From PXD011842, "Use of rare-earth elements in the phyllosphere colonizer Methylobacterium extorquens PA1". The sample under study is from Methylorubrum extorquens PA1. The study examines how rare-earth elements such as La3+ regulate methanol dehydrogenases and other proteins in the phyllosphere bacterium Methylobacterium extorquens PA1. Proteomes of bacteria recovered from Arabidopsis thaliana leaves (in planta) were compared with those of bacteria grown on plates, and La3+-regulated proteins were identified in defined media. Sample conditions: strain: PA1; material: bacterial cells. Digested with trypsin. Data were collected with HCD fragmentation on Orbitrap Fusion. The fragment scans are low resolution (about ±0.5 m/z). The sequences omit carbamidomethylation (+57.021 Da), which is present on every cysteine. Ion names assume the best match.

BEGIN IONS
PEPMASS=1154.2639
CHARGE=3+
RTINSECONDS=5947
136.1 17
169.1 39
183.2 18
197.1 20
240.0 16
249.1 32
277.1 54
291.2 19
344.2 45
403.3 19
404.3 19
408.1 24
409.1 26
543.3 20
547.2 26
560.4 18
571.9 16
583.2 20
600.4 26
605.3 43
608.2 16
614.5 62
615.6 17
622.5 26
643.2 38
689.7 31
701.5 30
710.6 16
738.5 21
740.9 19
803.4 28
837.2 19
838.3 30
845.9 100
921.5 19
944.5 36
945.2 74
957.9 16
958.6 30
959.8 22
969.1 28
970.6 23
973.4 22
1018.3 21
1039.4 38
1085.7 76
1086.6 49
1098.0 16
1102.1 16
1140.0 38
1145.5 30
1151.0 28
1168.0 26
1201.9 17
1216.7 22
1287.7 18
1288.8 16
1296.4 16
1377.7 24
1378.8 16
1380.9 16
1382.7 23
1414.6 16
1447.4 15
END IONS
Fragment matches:
291.2  y3
614.5  y6
701.5  y7
1085.7  y10
543.3  y10++
1287.7  y12
845.9  y16++
944.5  y18++
277.1  b2
408.1  b3
622.5  b5
1377.7  b12
689.7  b12++
1380.9  b25++
970.6  y9-H2O
249.1  a2
136.1  Imm-Y
615.6  y6 iso1
1086.6  y10 iso1
1288.8  y12 iso1
1378.8  b12 iso1
Top candidate: LYMVDITGKVEQPVPTPSFASDPTWSPLLSGK
Est. probability: 90%
Close rivals: nothing close
Mods: none | Chemical formula: C159H246N36O48S | Precursor error: +1.8 ppm | Cleavages seen: 11 of 31 | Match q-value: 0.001 | Source protein: Tol-Pal system protein TolB (tolB, A0AAX3WHL1) | Observed mass: 3459.770 Da | Order taken from the database: L1-Y2, V4-D5, I6-Q12, P13-V14, P15-T16, P17-A20, S21-D22, P23-W25, P27-L29, S30-K32